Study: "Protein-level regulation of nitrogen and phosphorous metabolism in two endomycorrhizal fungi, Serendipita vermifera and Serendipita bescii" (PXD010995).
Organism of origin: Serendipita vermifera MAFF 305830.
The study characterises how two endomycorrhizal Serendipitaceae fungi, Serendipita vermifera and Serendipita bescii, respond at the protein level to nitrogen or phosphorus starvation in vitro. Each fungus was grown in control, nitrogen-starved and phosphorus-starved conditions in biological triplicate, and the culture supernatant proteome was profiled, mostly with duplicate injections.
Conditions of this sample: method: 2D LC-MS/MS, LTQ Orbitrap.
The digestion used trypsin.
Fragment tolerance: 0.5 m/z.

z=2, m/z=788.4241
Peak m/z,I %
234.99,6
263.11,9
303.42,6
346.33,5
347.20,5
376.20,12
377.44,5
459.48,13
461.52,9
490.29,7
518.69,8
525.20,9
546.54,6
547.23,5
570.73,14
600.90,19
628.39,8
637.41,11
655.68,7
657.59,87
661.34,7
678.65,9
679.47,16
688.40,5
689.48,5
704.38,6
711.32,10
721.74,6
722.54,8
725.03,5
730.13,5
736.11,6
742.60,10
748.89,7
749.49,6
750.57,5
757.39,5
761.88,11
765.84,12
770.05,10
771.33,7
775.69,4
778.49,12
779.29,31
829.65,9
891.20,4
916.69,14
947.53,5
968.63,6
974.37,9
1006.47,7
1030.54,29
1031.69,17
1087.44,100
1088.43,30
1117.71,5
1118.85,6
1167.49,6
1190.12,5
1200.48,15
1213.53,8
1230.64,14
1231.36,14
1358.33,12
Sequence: YVLIGGGDDQVIQAK (high)
Monoisotopic mass: 1574.8304 Da | Explained intensity: 55% | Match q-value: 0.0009 | Source protein: Profilin (M408DRAFT_329782, A0A0C3ATF5) | Residues: 42-56 | Measured neutral mass: 1574.834 Da
Peak labels: y(11) at 1087.44, y(13)²⁺ at 657.59, precursor-H2O²⁺ at 779.29, y(11) iso1 at 1088.43, y(10) at 1030.54, y(12)²⁺ at 600.90, y(10) iso1 at 1031.69, y(12) at 1200.48, y(8) at 916.69, b(12) at 1230.64, y(4) at 459.48, b(3) at 376.20, b(2) at 263.11, b(12)-NH3 at 1213.53, a(2) at 234.99, b(5) at 546.54, b(11) at 1117.71, y(3) at 346.33, b(8)-H2O at 757.39